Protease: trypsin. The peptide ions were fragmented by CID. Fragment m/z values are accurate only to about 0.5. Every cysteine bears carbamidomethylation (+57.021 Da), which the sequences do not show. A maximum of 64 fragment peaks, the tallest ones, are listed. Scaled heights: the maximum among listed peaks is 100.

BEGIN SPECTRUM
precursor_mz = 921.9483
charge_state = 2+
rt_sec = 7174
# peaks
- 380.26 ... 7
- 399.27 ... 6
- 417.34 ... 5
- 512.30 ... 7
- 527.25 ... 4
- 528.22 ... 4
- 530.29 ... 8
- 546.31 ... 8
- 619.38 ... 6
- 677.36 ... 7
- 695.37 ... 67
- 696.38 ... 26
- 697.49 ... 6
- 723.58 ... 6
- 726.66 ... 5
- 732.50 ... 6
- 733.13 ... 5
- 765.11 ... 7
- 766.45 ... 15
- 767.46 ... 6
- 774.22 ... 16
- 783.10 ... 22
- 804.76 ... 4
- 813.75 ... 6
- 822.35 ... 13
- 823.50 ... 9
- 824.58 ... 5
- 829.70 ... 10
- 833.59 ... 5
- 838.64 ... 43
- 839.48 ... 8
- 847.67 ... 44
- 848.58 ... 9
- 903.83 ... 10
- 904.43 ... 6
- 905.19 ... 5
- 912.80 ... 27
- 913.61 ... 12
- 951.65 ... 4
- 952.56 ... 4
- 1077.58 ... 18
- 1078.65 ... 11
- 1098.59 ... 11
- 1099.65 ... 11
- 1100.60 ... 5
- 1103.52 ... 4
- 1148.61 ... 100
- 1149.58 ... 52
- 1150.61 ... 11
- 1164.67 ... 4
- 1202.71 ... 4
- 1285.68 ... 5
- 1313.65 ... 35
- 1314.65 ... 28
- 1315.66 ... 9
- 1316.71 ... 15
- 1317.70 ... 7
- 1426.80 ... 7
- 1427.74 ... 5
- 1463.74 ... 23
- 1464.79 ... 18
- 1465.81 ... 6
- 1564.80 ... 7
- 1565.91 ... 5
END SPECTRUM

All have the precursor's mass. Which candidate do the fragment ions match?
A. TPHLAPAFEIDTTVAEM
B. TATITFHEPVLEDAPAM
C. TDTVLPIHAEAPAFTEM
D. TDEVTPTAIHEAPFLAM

Option C.

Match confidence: 0.99
Ion assignments: b11 (1148.61), y6 (695.37), b11 13C (1149.58), b16++ (847.67), b16-H2O++ (838.64), y12 (1313.65), y12 13C (1314.65), p-H2O++ (912.80), y6 13C (696.38), b14 (1463.74), b15++ (783.10), b14 13C (1464.79), b10 (1077.58), y7 (766.45), b13 (1316.71), b10 13C (1078.65), b5 (530.29), b13 13C (1317.70), y3 (380.26), b15 (1564.80), y6-H2O (677.36), b5-H2O (512.30), y13 (1426.80), y7 13C (767.46), b4-H2O (399.27), b15 13C (1565.91), b4 (417.34), y13 13C (1427.74), y4 (527.25), y10 (1103.52)